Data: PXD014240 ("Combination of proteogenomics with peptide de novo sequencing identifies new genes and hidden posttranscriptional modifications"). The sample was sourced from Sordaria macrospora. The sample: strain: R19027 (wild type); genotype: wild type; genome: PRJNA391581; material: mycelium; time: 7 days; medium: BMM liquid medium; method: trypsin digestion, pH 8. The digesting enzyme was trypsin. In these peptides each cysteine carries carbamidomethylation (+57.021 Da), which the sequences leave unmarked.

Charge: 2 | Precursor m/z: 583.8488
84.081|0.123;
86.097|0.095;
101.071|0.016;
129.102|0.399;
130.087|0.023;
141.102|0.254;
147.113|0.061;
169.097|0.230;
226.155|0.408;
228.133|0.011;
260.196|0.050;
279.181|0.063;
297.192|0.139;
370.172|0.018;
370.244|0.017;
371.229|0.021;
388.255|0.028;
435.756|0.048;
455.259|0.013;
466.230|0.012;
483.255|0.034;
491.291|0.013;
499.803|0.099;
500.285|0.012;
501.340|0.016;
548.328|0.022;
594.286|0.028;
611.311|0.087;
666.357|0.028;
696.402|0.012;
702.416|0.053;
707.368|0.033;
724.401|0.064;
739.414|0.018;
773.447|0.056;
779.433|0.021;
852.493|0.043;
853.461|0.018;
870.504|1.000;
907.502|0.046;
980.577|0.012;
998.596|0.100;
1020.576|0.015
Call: APKPASNLQIK (0.99)
Mods: none
Molecular formula: C52H91N15O15
Error: +1.0 ppm
Explained intensity: 95%
Cleavages seen: 9 of 10
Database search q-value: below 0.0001
Protein match: Histidine--tRNA ligase, mitochondrial (SMACR_05873, A0A8S8ZJA7)
Precursor neutral mass: 1165.683 Da
Order taken from the database: S6-N7
Assigned peaks:
84.081,K-NH3 immonium
86.097,L/I immonium
101.071,Q immonium
129.102,y1-H2O
130.087,y1-NH3
141.102,a2
147.113,y1
169.097,b2
226.155,PK internal
228.133,NL internal
260.196,y2
279.181,b3-H2O
297.192,b3
370.172,PASN internal
370.244,y3-H2O
371.229,y3-NH3
388.255,y3
435.756,y8++
483.255,PASNL internal
491.291,y9-NH3++
499.803,y9++
501.340,y4
548.328,y10++
611.311,PASNLQ internal
666.357,b7
702.416,y6
773.447,y7
779.433,b8
852.493,y8-H2O
870.504,y8
907.502,b9
980.577,y9-H2O
998.596,y9
1020.576,b10